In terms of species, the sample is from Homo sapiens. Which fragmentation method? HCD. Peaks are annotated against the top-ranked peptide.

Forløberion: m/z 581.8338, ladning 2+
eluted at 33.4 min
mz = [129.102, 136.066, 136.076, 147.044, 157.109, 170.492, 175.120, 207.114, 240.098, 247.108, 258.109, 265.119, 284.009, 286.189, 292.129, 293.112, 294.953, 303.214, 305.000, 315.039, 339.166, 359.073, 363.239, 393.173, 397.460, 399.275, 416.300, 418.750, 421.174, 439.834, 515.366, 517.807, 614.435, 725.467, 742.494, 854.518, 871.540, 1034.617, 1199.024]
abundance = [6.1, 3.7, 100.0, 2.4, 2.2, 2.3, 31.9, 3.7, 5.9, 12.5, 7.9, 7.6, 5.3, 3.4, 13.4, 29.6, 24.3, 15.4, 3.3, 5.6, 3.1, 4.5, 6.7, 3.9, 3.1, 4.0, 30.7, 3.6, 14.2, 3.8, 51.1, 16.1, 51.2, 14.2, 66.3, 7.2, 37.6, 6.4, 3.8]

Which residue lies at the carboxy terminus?
Arginine (R)

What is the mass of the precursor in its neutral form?
Take the m/z, subtract 1.00728, multiply what remains by 2, and you get 1161.653 Da.

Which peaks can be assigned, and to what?
175.120,y1 +R
303.214,y2 +K
416.300,y3 +I
515.366,y4 +V
614.435,y5 +V
742.494,y6 +Q
871.540,y7 +E
517.807,y8^2 +Y
292.129,b3 +GAY
421.174,b4 +E
157.109,y1-18
286.189,y2-17
399.275,y3-17
725.467,y6-17
363.239,y6-17^2
854.518,y7-17
240.098,int(EQ-18)
258.109,int(EQ)
265.119,int(YE-28)
293.112,int(YE)
136.076,imm. Y

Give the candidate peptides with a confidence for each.
GAYEQVVIKR - 99%

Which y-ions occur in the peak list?
y1, y2, y3, y4, y5, y6, y7 and y8.

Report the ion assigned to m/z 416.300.
It is y3 at m/z 416.300: the last 3 residues (IKR), charge 1+.